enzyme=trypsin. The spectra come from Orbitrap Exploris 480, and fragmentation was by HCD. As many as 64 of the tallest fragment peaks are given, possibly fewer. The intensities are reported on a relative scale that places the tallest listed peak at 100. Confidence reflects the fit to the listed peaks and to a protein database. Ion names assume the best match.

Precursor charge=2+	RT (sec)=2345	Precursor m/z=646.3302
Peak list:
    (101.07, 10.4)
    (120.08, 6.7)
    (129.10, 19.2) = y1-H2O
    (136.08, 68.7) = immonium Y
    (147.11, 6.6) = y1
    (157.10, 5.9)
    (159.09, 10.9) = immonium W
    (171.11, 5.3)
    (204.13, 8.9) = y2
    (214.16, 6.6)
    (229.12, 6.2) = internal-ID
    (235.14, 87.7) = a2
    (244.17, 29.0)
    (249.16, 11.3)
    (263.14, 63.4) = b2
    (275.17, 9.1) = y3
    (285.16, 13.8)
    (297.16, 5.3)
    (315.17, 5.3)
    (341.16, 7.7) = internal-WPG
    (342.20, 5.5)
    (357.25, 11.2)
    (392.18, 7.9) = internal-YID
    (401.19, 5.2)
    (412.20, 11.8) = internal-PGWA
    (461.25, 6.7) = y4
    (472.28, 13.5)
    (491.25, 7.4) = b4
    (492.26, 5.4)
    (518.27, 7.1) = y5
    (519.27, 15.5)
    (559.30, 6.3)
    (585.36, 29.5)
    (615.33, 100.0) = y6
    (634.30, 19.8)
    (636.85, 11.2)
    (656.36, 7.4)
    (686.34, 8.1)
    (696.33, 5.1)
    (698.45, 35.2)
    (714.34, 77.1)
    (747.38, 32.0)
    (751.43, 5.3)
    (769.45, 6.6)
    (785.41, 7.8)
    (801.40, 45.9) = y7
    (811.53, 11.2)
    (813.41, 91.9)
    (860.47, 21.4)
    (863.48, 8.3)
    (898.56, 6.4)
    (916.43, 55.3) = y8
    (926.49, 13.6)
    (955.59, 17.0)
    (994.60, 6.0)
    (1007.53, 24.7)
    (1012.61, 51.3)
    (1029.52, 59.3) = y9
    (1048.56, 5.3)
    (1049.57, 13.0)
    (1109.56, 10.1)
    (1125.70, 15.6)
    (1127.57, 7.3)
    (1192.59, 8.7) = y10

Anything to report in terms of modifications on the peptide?
No modifications to list.

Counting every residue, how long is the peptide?
It contains 11 residues.

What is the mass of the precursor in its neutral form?
1290.646 Da, i.e. (m/z − 1.00728) × 2.

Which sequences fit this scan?
VYIDWPGWAGK [confident, 99%]

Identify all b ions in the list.
b2 and b4.

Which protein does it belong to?
Alpha-2-macroglobulin domain protein (Celly_1124, F0RFK4, Cellulophaga lytica), residues 954 to 964.

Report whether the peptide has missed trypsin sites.
No site was missed.

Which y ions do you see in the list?
y1, y2, y3, y4, y5, y6, y7, y8, y9 and y10.